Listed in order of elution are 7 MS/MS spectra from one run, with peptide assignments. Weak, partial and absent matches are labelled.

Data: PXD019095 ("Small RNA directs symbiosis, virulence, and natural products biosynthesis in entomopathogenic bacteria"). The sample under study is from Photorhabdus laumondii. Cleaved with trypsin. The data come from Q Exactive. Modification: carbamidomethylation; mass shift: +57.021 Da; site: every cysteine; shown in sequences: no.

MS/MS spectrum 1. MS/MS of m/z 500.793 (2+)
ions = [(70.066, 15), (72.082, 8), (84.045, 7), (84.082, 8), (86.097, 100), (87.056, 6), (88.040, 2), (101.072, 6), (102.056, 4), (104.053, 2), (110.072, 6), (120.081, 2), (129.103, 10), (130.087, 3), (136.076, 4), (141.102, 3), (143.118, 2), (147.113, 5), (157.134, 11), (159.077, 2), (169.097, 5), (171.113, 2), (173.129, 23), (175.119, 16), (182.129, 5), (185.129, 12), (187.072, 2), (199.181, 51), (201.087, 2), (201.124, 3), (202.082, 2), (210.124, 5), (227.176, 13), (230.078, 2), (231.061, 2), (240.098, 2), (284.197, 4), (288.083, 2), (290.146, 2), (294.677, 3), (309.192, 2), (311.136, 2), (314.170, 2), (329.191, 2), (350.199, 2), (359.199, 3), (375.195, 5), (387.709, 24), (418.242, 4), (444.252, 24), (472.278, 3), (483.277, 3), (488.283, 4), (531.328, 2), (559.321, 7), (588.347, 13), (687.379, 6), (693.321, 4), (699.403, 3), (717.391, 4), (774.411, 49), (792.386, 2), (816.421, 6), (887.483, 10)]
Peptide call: not identified
Precursor neutral mass: 999.571 Da
A peptide near this m/z would explain some peaks: LAEQALAER/2 at m/z 500.78, with 175.119 (y1); 185.129 (b2); 314.170 (b3); 375.195 (y3); 488.283 (y4); 559.321 (y5); 687.379 (y6); 816.421 (y7)

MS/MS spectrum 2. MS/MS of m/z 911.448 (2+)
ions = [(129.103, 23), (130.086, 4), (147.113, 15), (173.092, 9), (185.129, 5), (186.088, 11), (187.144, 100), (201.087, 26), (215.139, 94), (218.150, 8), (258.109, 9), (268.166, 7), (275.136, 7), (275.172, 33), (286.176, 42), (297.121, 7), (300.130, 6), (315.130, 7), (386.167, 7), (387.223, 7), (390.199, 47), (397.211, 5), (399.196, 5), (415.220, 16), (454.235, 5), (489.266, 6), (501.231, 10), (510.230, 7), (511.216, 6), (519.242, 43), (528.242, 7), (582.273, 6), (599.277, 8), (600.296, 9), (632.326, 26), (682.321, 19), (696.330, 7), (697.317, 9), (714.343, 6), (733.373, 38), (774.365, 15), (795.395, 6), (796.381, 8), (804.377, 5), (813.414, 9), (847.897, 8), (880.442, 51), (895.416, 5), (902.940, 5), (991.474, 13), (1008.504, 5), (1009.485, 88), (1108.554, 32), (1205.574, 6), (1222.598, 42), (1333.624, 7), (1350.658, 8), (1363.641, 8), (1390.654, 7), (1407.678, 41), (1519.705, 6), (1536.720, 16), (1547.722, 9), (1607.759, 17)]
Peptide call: none found
Precursor neutral mass: 1820.881 Da

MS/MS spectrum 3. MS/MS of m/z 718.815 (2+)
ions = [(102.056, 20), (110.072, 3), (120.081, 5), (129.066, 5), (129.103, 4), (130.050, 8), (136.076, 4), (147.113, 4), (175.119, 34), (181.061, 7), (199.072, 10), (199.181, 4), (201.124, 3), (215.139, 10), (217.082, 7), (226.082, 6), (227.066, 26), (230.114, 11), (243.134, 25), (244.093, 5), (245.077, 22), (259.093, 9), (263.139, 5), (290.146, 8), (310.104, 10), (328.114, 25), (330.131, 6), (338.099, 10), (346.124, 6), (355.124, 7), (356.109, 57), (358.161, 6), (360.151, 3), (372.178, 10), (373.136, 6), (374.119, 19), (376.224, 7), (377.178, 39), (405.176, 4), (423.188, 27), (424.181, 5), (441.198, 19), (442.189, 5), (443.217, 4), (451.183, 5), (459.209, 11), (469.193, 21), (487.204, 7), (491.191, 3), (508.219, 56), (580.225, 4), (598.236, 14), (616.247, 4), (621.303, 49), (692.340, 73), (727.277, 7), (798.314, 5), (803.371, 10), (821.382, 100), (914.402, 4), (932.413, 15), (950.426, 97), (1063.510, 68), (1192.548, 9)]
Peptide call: none found
Precursor neutral mass: 1435.615 Da

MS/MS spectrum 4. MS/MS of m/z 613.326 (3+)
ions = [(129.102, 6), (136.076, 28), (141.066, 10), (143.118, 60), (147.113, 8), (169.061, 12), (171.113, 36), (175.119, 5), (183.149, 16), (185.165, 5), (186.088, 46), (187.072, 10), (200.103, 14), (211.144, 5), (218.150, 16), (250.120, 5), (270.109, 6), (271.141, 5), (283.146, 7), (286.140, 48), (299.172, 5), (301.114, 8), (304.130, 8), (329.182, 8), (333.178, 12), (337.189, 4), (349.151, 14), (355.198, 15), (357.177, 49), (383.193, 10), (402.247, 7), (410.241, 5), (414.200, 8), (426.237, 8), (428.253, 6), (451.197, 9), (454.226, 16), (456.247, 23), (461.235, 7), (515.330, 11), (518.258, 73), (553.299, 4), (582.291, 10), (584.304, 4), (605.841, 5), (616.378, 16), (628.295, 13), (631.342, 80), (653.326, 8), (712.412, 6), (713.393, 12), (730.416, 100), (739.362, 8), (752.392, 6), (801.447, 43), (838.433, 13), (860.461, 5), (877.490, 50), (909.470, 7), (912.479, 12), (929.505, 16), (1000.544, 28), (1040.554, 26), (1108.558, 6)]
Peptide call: none found
Precursor neutral mass: 1836.956 Da
A peptide near this m/z would explain some peaks: AVDAVNGPIAQAVIGQDAK/3 at m/z 613.00, with 147.113 (y1); 171.113 (b2); 218.150 (y2); 286.140 (b3); 333.178 (y3); 357.177 (b4); 456.247 (b5); 461.235 (y4); 518.258 (y5); 631.342 (y6); 730.416 (y7); 801.447 (y8); 929.505 (y9); 1000.544 (y10)

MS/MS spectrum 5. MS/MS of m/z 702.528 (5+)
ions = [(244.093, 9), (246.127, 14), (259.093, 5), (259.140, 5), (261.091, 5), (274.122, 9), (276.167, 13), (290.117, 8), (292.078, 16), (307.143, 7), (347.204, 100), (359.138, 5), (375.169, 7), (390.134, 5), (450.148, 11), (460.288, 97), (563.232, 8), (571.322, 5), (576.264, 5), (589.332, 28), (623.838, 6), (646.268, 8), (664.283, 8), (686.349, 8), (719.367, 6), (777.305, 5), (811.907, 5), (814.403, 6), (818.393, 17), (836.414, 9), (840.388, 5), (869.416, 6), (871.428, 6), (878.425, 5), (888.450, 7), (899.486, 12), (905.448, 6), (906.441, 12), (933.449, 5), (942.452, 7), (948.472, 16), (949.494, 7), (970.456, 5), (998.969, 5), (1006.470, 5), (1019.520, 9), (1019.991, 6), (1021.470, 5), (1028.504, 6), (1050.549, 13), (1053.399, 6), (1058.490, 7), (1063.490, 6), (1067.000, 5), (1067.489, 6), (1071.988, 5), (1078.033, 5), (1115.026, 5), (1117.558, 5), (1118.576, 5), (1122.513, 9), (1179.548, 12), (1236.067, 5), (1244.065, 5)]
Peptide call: SAMCLTMEEMGLVVEAHHHEVGTAGQNEIATR (0.90)
Calculated monoisotopic mass: 3507.6003 Da
Matched intensity: 64%
Precursor neutral mass: 3507.604 Da
Explained peaks: 276.167 (y2); 347.204 (y3); 460.288 (y4); 589.332 (y5); 888.450 (y8); 1117.558 (y11); 1028.504 (y19(2+)); 1078.033 (y20(2+)); 290.117 (b3); 450.148 (b4); 563.232 (b5); 664.283 (b6); 1053.399 (b9); 259.140 (y2-NH3); 571.322 (y5-H2O); 686.349 (y6-NH3); 814.403 (y7-NH3); 871.428 (y8-NH3); 970.456 (y18-NH3(2+)); 1019.991 (y19-NH3(2+)); 646.268 (b6-H2O); 777.305 (b7-H2O); 244.093 (internal-NE); 246.127 (internal-CL-CO); 259.093 (internal-EE); 261.091 (internal-ME); 274.122 (internal-CL); 292.078 (internal-MC); 375.169 (internal-CLT); 390.134 (internal-MEE); 1118.576 (y11 M+1)

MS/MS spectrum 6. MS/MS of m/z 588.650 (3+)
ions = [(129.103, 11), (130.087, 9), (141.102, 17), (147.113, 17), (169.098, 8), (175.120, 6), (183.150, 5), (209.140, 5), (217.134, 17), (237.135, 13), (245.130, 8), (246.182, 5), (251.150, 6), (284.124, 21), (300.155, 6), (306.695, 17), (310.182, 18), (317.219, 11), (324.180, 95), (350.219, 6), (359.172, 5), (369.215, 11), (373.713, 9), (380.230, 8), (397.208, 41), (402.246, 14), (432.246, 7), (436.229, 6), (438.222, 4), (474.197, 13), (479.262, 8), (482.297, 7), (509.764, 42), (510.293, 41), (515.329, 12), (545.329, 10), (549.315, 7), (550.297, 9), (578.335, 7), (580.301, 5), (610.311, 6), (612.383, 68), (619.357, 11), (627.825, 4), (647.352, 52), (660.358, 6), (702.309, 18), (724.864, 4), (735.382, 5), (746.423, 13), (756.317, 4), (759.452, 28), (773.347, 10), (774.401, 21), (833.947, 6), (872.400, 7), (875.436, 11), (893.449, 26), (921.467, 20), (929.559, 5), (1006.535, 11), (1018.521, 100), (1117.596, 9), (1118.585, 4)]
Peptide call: none found
Precursor neutral mass: 1762.928 Da
A peptide near this m/z would explain some peaks: VHQALADTGIFPLGGIR/3 at m/z 589.00, with 175.120 (y1); 237.135 (b2); 402.246 (y4); 436.229 (b4); 515.329 (y5); 549.315 (b5); 612.383 (y6); 735.382 (b7); 759.452 (y7); 893.449 (b9); 929.559 (y9); 1006.535 (b10)

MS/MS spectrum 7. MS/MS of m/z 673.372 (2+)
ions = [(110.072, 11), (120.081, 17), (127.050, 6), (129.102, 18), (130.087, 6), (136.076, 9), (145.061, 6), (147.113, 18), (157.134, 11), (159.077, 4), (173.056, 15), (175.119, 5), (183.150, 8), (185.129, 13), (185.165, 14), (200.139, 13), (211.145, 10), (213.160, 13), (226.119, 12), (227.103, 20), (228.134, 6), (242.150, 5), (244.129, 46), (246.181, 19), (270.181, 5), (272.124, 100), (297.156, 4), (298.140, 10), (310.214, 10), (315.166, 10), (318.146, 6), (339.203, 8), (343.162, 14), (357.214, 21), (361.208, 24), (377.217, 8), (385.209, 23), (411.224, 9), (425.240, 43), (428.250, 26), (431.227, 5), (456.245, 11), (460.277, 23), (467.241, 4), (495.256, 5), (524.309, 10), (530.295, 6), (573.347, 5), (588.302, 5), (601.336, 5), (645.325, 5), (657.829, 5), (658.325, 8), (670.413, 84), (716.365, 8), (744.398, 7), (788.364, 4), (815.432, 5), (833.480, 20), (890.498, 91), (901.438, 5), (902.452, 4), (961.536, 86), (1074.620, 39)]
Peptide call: NNRNMLFPIVK (0.30) / GSVAVLIKDEEGK at M+1 (0.15)
Different peptides fit this precursor.
Precursor neutral mass: 1344.729 Da
Explained peaks (top candidate): 147.113 (y1); 246.181 (y2); 961.536 (y8); 385.209 (b3); 129.102 (y1-H2O); 130.087 (y1-NH3); 120.081 (imm. F)